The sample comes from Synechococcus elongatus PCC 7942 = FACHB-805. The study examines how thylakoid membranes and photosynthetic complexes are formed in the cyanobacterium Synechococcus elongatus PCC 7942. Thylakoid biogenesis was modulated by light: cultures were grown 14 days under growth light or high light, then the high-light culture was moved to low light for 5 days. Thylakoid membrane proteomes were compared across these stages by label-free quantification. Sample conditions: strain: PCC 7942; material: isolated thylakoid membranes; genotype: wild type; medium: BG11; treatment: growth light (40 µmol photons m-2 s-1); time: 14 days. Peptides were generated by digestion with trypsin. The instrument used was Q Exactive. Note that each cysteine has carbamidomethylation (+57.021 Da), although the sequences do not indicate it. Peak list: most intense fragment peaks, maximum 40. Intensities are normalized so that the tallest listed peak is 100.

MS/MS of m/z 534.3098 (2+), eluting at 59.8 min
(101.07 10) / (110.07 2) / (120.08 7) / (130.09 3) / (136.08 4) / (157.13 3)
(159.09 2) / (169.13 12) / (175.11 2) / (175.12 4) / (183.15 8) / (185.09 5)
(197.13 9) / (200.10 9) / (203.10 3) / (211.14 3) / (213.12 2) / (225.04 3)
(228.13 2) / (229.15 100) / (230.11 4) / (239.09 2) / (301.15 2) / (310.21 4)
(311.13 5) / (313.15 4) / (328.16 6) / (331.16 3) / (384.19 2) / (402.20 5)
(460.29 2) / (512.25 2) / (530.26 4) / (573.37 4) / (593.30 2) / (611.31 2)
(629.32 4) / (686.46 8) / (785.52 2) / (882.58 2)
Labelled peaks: [(229.15, "y2 +PL"), (203.10, "b2 +TT"), (331.16, "b3 +Q"), (402.20, "b4 +A"), (530.26, "b5 +Q"), (629.32, "b6 +V"), (211.14, "y2-H2O"), (185.09, "b2-H2O"), (313.15, "b3-H2O"), (384.19, "b4-H2O"), (512.25, "b5-H2O"), (611.31, "b6-H2O"), (175.11, "a2"), (169.13, "int(VP-CO)"), (197.13, "int(VP)"), (200.10, "int(QA)"), (228.13, "int(QV)"), (230.11, "int(TQ)"), (301.15, "int(TQA)"), (310.21, "int(VPL)"), (328.16, "int(QAQ)"), (101.07, "immonium Q")]
Top candidate: TTQAQVPLPL [99%]
PTMs: none
Calculated monoisotopic mass: 1066.6023 Da
Bonds covered: 6 of 9
Precursor neutral mass: 1066.605 Da
Specificity: one end was not made by the enzyme
Residues the ladder does not order: P7-L8, P9-L10